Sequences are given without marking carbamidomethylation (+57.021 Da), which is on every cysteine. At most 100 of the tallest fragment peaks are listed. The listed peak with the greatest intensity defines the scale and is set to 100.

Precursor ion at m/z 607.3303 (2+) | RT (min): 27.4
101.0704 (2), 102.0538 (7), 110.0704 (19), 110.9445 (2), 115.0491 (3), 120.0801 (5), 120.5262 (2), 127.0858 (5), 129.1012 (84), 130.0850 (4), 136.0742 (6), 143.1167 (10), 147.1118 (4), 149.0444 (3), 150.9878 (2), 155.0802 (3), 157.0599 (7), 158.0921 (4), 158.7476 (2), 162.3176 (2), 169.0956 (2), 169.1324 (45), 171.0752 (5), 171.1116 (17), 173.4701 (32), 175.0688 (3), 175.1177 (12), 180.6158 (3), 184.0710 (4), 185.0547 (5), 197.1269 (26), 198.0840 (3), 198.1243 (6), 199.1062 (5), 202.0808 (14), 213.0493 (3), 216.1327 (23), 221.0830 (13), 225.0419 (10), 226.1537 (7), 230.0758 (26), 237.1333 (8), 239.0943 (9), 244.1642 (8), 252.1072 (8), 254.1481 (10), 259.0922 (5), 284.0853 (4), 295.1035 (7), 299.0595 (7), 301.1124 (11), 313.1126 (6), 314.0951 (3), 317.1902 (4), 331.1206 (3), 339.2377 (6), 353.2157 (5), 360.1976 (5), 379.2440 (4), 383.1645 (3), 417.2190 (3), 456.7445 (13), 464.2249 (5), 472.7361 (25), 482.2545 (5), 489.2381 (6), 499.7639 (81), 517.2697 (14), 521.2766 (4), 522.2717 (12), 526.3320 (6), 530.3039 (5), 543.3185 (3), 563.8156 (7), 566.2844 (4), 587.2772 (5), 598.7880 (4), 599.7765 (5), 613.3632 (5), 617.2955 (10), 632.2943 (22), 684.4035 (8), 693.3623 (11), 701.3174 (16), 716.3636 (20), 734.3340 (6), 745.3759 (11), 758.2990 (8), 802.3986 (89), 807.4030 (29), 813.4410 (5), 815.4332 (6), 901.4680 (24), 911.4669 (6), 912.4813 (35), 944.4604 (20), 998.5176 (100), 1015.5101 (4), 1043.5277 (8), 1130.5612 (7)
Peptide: AVVHNYINQR
Match probability: 90%
Mods: none; Elemental formula: C53H84N18O15; Precursor mass error: +8.0 ppm; Cleavages seen: 8 of 9; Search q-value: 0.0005; Taxon: Labeo rohita
Labelled peaks: 101.0704 -> immonium Q, 110.0704 -> immonium H, 136.0742 -> immonium Y, 143.1167 -> a2, 158.0921 -> y1-NH3, 171.1116 -> b2, 175.1177 -> y1, 417.2190 -> y3, 464.2249 -> y7-NH3²⁺, 472.7361 -> y7²⁺, 521.2766 -> b5, 522.2717 -> y8²⁺, 530.3039 -> y4, 693.3623 -> y5, 807.4030 -> y6, 911.4669 -> b8, 944.4604 -> y7, 1043.5277 -> y8

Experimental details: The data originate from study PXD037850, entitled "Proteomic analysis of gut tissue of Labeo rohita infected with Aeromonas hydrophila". Source species: Labeo rohita. Recorded for this sample: material: intestine tissue; treatment: vehicle (PBS injection); time: 48 hours post infection. The peptides come from proteins digested with trypsin. The mass spectrometer used was Orbitrap Fusion, with HCD as the fragmentation method.